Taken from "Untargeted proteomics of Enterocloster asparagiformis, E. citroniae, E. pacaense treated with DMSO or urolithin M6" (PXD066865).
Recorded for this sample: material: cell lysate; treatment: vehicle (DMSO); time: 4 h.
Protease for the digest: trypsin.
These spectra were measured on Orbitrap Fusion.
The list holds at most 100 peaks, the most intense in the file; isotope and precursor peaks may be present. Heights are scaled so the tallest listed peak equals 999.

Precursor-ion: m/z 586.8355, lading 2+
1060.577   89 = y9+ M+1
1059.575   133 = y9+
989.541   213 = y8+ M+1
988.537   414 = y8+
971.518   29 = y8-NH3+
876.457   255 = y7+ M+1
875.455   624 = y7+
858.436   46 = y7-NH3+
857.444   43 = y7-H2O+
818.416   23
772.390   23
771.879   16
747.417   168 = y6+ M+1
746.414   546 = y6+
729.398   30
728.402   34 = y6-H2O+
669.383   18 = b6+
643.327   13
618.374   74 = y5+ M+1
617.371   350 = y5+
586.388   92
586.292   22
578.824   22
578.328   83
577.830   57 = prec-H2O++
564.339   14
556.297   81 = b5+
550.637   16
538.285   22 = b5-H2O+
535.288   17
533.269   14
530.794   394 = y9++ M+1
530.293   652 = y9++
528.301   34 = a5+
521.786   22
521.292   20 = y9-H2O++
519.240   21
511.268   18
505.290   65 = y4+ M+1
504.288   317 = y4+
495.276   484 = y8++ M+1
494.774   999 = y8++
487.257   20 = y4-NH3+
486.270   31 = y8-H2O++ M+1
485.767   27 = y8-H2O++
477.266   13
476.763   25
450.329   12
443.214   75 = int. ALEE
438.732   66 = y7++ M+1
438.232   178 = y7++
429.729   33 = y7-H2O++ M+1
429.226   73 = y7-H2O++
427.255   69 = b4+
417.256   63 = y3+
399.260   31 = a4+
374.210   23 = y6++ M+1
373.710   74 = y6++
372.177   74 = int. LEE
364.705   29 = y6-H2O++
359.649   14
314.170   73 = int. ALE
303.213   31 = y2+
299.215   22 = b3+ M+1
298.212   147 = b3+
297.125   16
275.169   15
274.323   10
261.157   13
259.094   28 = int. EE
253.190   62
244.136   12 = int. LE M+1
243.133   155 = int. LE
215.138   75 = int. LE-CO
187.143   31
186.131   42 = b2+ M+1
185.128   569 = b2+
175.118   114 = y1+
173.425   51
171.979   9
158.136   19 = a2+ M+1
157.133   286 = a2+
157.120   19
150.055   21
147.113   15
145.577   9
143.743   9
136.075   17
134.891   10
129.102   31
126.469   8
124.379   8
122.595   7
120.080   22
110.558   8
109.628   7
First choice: IALEELSNKR
Estimated probability: 99%
Other contenders: nothing close
Modified residues: none | Molecular formula: C50H89N15O17 | Error: +0.3 ppm | Bonds covered: 9 of 9 | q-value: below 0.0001